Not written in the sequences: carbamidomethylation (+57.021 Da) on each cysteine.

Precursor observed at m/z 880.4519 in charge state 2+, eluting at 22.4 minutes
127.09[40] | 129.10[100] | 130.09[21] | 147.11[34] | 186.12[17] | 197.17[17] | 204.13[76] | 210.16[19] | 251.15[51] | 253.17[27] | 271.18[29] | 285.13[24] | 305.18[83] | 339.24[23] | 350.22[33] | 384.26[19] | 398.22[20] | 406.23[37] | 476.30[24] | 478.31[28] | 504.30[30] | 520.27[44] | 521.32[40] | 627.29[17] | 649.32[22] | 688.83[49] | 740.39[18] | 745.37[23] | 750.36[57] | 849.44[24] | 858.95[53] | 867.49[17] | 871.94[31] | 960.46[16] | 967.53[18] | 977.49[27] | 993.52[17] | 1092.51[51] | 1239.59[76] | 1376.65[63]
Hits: {"(+43.01)-KVLHFDQVTENTTGK": "99%"}
PTMs: carbamylation on the N-terminus | Formula: C76H122N22O26 | Share of listed intensity explained: 80% | Backbone bonds with an ion: 13 of 14 | From protein: Serpin B3 (SERPINB3, P29508) | Organism: Homo sapiens
Annotation:
129.10: y1-H2O
130.09: y1-NH3
147.11: y1
186.12: y2-H2O
204.13: y2
251.15: int LH
253.17: b2-H2O
271.18: b2
285.13: int HF
305.18: y3
350.22: int VLH
384.26: b3
398.22: int LHF
406.23: y4
504.30: b4-NH3
520.27: y5
521.32: b4
649.32: y6
688.83: y12^2+
745.37: y13^2+
750.36: y7
849.44: y8
871.94: p-NH3^2+
960.46: y9-NH3
977.49: y9
1092.51: y10
1239.59: y11
1376.65: y12

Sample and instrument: Species sampled: Homo sapiens. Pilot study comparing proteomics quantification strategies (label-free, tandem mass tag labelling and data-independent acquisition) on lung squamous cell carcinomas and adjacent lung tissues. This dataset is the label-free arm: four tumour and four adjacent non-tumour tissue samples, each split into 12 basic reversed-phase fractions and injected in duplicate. Sample details: material: lung tissue; clinical group: lung squamous cell carcinoma tumor; method: label-free LC-MS/MS, Q Exactive, basic reversed-phase fractionation; fraction: bRPLC fraction 03. The peptides result from digestion with trypsin. Fragmentation technique: HCD.